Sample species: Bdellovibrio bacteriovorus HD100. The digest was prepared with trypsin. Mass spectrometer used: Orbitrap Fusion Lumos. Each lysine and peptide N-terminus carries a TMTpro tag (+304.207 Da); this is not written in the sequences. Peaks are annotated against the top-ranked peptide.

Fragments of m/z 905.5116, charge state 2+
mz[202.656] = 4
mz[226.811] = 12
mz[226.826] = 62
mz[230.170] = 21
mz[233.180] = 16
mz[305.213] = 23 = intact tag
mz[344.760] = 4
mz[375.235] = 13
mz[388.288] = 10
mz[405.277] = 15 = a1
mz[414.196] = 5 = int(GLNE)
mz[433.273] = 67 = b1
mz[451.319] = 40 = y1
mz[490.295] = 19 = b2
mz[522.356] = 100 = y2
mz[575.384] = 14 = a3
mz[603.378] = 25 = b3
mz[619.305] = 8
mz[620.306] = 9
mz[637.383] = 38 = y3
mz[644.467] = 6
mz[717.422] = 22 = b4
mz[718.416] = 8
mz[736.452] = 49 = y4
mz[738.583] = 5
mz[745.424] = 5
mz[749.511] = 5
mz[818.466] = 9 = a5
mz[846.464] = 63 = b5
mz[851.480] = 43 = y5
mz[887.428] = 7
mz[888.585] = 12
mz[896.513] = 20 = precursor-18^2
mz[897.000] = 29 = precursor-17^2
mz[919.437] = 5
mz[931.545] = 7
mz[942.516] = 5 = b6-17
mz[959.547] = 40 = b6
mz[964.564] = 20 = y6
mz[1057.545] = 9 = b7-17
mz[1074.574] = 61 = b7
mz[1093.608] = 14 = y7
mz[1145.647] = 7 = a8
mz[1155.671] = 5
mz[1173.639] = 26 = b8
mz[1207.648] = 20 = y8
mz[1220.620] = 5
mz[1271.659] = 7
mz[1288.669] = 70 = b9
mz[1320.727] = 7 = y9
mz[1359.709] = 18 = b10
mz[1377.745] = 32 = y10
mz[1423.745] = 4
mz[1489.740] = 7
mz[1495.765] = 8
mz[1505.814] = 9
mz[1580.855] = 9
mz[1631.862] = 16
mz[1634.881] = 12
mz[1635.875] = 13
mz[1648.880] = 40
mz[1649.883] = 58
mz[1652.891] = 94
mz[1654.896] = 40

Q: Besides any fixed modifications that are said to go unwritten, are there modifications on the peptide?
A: Nope.

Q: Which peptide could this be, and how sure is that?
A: QGLNEIDVDAK
Conf.: 99%

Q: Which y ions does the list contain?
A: y1, y2, y3, y4, y5, y6, y7, y8, y9 and y10.

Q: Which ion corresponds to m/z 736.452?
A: m/z 736.452 is y4: the last 4 residues (VDAK), charge 1+.